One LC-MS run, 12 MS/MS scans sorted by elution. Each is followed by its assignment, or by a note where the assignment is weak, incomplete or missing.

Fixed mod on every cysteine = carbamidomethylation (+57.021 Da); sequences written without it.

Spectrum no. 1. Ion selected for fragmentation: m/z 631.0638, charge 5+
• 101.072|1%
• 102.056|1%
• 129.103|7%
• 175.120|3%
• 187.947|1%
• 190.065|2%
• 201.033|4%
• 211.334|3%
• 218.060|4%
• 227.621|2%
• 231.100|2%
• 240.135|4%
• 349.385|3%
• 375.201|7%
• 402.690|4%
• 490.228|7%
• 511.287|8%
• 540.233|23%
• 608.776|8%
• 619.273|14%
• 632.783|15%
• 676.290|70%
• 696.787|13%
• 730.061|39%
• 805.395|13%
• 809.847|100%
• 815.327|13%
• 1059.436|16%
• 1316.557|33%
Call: GCEEEN(deam)GREDVEKPEESNEEKGEDAER
Confidence: fairly high
Alternatives: n/a
Ions assigned: 175.120 y1, 375.201 y3, 490.228 y4, 619.273 y5, 676.290 y6, 402.690 y7++, 696.787 y12++, 809.847 y14++, 540.233 y14+++, 218.060 b2, 190.065 a2, 102.056 immonium E

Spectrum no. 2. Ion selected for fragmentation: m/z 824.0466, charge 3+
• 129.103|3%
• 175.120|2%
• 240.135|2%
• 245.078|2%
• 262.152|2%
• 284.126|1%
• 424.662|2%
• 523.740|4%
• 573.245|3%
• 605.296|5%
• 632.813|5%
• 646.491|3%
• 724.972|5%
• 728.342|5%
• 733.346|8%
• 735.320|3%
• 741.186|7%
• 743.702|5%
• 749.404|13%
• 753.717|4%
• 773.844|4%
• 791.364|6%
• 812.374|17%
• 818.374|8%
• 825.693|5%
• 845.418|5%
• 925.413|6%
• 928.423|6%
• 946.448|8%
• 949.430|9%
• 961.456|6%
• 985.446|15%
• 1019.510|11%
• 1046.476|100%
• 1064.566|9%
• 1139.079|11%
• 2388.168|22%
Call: QATGEQHVEEDAKPSAADVDESR picked at isotope +1
Confidence: fairly high
Alternatives: n/a
Ions assigned: 175.120 y1, 262.152 y2, 605.296 y5, 791.364 y7, 949.430 y9, 1046.476 y10, 523.740 y10++, 284.126 b3-NH3, 735.320 b7-NH3

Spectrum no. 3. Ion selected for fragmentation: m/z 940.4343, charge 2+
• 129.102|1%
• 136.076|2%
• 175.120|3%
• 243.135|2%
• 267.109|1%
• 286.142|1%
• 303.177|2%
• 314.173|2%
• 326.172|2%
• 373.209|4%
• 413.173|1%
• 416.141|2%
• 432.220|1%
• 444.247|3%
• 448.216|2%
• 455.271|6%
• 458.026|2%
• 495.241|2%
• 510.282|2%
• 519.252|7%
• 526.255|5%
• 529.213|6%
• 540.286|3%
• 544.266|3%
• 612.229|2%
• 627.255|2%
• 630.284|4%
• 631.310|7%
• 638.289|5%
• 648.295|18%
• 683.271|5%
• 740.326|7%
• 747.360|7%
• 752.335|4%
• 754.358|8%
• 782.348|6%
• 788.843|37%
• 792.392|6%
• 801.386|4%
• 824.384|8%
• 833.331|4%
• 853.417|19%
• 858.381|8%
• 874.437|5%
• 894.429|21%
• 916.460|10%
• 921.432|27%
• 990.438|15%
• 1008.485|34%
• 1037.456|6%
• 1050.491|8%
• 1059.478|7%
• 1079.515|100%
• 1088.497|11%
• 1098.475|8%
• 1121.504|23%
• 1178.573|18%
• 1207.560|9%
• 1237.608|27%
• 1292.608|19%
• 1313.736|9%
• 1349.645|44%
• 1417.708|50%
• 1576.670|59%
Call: GIDDQGNVANFVESEQR picked at isotope +2
Confidence: medium
Alternatives: GIDDQ(deam)GNVANFVESEQR picked at isotope +1 - very low
The extra dalton could be deamidation or an isotope peak.
Ions assigned under the best match: 175.120 y1, 303.177 y2, 432.220 y3, 519.252 y4, 648.295 y5, 747.360 y6, 894.429 y7, 1008.485 y8, 1079.515 y9, 1178.573 y10, 1292.608 y11, 1349.645 y12, 286.142 b3, 630.284 y5-H2O, 638.289 y11-NH3++, 683.271 b7-NH3, 416.141 internal-DDQG

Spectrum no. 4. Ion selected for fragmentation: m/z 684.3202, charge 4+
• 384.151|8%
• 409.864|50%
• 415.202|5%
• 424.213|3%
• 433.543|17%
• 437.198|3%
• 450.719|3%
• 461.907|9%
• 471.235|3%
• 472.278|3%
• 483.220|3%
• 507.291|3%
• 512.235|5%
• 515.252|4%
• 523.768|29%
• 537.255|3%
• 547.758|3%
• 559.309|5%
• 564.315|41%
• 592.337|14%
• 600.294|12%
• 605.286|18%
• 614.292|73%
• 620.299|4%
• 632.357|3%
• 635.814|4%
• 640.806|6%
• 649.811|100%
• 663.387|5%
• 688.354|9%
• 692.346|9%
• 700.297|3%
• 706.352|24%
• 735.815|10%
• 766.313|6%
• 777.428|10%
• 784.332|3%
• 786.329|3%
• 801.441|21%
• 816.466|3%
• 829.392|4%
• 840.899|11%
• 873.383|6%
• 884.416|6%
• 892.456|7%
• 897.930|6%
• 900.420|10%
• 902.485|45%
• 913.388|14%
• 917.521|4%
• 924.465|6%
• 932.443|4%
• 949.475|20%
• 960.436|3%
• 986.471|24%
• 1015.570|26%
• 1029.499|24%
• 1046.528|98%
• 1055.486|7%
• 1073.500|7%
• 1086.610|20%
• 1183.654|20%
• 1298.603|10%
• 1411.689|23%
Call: unidentified

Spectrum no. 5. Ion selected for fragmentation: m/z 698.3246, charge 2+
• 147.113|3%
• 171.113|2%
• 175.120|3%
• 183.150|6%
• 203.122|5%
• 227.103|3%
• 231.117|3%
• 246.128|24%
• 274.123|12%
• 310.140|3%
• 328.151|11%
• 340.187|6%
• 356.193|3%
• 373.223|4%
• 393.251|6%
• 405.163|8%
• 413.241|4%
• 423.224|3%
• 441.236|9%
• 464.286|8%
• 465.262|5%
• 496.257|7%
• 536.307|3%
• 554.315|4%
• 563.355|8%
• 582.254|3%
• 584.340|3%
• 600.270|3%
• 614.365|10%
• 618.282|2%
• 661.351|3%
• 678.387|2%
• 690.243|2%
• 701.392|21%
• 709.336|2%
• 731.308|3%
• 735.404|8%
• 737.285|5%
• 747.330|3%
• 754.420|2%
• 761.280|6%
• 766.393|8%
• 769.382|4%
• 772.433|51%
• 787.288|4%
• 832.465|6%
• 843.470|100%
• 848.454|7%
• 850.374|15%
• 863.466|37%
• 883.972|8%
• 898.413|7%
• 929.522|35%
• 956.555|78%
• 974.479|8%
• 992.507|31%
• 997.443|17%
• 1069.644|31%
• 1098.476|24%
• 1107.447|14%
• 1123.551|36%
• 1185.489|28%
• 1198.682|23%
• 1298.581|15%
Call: PLDGDECIAFMK
Confidence: medium
Alternatives: n/a
Ions assigned: 147.113 y1, 496.257 y4, 769.382 y6, 898.413 y7, 1185.489 y10, 1298.581 y11, 787.288 b7, 183.150 a2

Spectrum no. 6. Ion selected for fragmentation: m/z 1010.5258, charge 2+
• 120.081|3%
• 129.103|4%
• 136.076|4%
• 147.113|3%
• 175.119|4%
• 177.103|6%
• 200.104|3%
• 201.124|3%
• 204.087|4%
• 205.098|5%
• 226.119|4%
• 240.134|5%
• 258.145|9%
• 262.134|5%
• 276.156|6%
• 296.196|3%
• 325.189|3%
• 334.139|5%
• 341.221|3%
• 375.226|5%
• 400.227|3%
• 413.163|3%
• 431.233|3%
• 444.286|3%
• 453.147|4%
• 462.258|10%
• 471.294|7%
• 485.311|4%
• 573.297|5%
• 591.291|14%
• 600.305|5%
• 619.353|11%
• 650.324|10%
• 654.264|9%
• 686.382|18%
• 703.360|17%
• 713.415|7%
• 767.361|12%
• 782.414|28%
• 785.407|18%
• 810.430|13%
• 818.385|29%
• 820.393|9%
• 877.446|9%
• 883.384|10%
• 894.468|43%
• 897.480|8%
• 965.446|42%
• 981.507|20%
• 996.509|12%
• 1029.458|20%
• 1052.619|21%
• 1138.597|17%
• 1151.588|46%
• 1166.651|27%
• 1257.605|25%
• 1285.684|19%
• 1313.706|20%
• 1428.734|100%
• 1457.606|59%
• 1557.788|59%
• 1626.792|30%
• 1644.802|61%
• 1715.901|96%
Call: VTLTDRPLGVNFDESVEK picked at isotope +1
Confidence: high
Alternatives: n/a
Ions assigned: 147.113 y1, 276.156 y2, 375.226 y3, 462.258 y4, 591.291 y5, 201.124 b2, 686.382 b6, 1052.619 b10, 1166.651 b11, 1313.706 b12, 1428.734 b13, 1557.788 b14, 1644.802 b15, 129.103 y1-H2O, 258.145 y2-H2O, 573.297 y5-H2O, 296.196 b3-H2O, 1626.792 b15-H2O, 120.081 immonium F

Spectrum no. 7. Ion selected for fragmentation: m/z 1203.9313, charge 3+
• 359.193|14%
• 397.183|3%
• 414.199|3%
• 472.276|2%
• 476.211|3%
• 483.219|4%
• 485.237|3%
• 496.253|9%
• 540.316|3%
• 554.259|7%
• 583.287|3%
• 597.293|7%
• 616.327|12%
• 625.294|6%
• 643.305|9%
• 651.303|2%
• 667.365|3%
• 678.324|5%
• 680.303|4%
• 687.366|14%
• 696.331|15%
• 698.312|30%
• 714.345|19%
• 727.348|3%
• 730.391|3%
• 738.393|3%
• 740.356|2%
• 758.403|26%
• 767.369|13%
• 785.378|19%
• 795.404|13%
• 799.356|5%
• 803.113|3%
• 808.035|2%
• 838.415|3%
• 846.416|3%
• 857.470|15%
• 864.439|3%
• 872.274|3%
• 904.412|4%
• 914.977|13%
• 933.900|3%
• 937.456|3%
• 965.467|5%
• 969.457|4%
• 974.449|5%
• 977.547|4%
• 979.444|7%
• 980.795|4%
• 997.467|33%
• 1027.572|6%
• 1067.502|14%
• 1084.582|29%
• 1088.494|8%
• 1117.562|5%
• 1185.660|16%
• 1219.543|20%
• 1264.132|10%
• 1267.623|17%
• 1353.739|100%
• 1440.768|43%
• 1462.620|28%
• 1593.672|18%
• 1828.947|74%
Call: AN(deam)GVAASAAAPTTPGQNVSDPGSFSPATGGLVAAGSLPDK
Confidence: fairly high
Alternatives: n/a
Ions assigned: 359.193 y3, 472.276 y4, 616.327 y6, 687.366 y7, 758.403 y8, 857.470 y9, 1027.572 y11, 1185.660 y13, 1353.739 y15, 1440.768 y16, 1828.947 y20, 914.977 y20++, 414.199 b5, 485.237 b6, 643.305 b8, 714.345 b9, 785.378 b10, 554.259 b7-H2O, 625.294 b8-H2O, 696.331 b9-H2O, 767.369 b10-H2O, 965.467 b12-H2O, 1067.502 b13-NH3, 397.183 internal-PGQN, 476.211 internal-PGSFS, 496.253 internal-PGQNV, 583.287 internal-PGQNVS

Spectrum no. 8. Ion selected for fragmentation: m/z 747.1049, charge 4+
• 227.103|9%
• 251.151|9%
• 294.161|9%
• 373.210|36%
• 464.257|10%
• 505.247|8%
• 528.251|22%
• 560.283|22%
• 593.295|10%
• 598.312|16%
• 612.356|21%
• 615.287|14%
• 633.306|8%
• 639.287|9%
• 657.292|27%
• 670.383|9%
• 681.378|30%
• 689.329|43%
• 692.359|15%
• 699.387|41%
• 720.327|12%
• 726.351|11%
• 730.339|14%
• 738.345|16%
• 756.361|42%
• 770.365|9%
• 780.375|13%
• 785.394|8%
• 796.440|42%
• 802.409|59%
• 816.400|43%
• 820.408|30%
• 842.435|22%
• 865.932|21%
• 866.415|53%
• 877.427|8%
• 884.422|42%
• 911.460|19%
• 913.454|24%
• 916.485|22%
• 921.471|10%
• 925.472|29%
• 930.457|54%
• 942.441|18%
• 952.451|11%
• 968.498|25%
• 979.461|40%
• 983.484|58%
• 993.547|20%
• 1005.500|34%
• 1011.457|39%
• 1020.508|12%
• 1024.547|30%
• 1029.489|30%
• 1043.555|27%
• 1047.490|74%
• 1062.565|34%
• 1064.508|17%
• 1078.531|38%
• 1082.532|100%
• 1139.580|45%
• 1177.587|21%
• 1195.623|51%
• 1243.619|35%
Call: EKDHVEGFSPEVAW(diox)VTHYGDSPLPEK
Confidence: low
Alternatives: n/a
Ions assigned: 373.210 y3, 670.383 y6, 842.435 y8, 1005.500 y9, 1243.619 y11, 816.400 y14++, 865.932 y15++, 930.457 y16++, 738.345 b6, 942.441 b8, 1029.489 b9, 615.287 b16+++, 720.327 b6-H2O, 1011.457 b9-H2O

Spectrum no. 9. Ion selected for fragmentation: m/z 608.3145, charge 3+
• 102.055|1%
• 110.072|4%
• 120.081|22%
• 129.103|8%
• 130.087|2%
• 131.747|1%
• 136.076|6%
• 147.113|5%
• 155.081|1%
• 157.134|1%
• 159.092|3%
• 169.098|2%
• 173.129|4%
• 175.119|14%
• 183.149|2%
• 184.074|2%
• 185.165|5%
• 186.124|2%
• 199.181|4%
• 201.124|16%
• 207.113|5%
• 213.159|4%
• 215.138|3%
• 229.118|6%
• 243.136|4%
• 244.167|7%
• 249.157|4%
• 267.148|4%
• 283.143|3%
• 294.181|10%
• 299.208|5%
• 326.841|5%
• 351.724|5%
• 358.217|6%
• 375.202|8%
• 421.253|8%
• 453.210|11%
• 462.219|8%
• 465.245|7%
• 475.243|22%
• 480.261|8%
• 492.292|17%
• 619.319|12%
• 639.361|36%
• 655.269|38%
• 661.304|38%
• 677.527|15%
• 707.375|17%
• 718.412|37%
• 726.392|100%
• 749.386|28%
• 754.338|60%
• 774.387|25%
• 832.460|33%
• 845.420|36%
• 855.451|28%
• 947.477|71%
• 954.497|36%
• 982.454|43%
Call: DTVHSDVIDLSFAFVR picked at isotope +2
Confidence: high
Alternatives: n/a
Ions assigned: 175.119 y1, 421.253 y3, 492.292 y4, 639.361 y5, 726.392 y6, 954.497 y8, 453.210 b4, 655.269 b6, 754.338 b7, 982.454 b9, 774.387 b14++, 173.129 internal-TV-CO, 185.165 internal-VI-CO, 201.124 internal-TV, 213.159 internal-VI, 229.118 internal-ID, 110.072 immonium H, 120.081 immonium F

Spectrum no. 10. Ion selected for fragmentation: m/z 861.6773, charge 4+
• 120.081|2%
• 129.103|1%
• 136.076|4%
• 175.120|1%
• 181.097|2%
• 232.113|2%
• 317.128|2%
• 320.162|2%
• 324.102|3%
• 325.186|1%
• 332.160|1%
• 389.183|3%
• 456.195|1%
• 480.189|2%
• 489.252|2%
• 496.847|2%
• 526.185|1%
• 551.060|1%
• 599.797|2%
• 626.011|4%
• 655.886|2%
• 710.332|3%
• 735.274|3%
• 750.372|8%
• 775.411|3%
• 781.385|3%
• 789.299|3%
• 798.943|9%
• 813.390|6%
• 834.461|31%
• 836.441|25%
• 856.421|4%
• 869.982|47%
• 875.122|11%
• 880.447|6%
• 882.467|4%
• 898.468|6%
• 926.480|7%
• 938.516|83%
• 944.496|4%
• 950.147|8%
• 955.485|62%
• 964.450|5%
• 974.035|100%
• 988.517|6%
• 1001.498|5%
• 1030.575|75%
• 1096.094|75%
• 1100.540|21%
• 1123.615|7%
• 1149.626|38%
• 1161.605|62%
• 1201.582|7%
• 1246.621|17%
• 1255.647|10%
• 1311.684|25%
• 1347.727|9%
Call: GVYCVGDAN(deam)GQMMLAHAASAQAVAAVETIAGRPR
Confidence: low
Alternatives: GVYCVGDANGQMMLAHAASAQAVAAVETIAGRPR picked at isotope +1 - low
The extra dalton could be deamidation or an isotope peak.
Ions assigned under the best match: 175.120 y1, 655.886 y13++, 798.943 y16++, 834.461 y17++, 869.982 y18++, 938.516 y19++, 626.011 y19+++, 974.035 y20++, 1030.575 y21++, 1096.094 y22++, 1161.605 y23++, 836.441 y25+++, 1311.684 y26++, 898.468 y27+++, 320.162 b3, 480.189 b4, 1123.615 y11-NH3, 129.103 a2, 317.128 internal-CVG, 324.102 internal-YC, 136.076 immonium Y

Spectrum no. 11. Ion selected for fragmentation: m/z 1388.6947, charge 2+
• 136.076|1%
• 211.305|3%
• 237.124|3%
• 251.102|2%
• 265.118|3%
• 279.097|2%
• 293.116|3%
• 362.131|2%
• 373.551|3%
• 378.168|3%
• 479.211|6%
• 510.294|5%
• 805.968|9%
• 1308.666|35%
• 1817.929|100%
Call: TYVDYESVPLALDGVCQLYEQALK picked at isotope +2
Confidence: low
Alternatives: n/a
Ions assigned: 1308.666 y11, 1817.929 y16, 265.118 b2, 479.211 b4, 237.124 a2, 251.102 internal-DY-CO, 279.097 internal-DY, 293.116 internal-YE, 378.168 internal-YVD, 510.294 internal-PLALD, 136.076 immonium Y

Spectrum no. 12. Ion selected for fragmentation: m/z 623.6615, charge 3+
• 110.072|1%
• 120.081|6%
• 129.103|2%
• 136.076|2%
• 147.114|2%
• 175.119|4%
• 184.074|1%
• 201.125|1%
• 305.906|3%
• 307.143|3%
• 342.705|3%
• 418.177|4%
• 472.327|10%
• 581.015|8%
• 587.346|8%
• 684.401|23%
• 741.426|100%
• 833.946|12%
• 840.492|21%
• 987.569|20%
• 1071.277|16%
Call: EDFTGFLAFVGPDLLAR picked at isotope +1
Confidence: fairly high
Alternatives: n/a
Ions assigned: 175.119 y1, 472.327 y4, 587.346 y5, 684.401 y6, 342.705 y6++, 741.426 y7, 840.492 y8, 987.569 y9, 120.081 immonium F

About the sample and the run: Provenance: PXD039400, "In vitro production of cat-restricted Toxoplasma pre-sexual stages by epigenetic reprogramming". Species listed for the study: Homo sapiens and Toxoplasma gondii RH. The proteins underwent trypsin digestion. Instrument: Q Exactive HF.